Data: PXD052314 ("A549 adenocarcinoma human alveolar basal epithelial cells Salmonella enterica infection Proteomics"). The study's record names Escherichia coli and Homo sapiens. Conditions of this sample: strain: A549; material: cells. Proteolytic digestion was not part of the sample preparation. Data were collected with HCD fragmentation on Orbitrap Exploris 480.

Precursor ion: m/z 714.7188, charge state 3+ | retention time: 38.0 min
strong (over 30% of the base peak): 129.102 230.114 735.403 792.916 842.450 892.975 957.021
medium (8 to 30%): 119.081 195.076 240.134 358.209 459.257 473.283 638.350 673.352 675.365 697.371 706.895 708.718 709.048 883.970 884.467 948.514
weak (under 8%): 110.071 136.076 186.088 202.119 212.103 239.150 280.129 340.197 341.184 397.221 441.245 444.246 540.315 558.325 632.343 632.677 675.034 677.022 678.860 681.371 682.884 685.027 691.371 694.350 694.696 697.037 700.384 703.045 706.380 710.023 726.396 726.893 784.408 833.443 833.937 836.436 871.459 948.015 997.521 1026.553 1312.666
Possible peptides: {"TQKTVDGPSGKLWRDGRGAL": "90%"}
Chemical formula: C92H152N30O29
Calculated monoisotopic mass: 2141.1341 Da
Error: +0.2 ppm
Bonds covered: 7 of 19
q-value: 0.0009
Taxon: Homo sapiens
Peak labels: 735.40 (y14++) | 892.98 (y17++) | 957.02 (y18++) | 230.11 (b2) | 842.45 (y16++) | 792.92 (y15++) | 638.35 (y18+++) | 709.05 (p-NH3+++) | 884.47 (y17-NH3++) | 473.28 (y5) | 459.26 (b4) | 883.97 (y17-H2O++) | 948.51 (y18-NH3++) | 708.72 (p-H2O+++) | 706.90 (y13++) | 358.21 (b3) | 673.35 (b6) | 948.02 (y18-H2O++) | 726.89 (y14-NH3++) | 540.32 (b5-H2O) | 784.41 (y15-NH3++) | 202.12 (a2) | 212.10 (b2-H2O) | 441.25 (b4-H2O) | 444.25 (internal KTVD) | 558.33 (b5) | 833.94 (y16-NH3++) | 726.40 (y7-H2O) | 341.18 (b3-NH3) | 997.52 (b19-NH3++) | 340.20 (b3-H2O) | 833.44 (y16-H2O++) | 1026.55 (y9-NH3)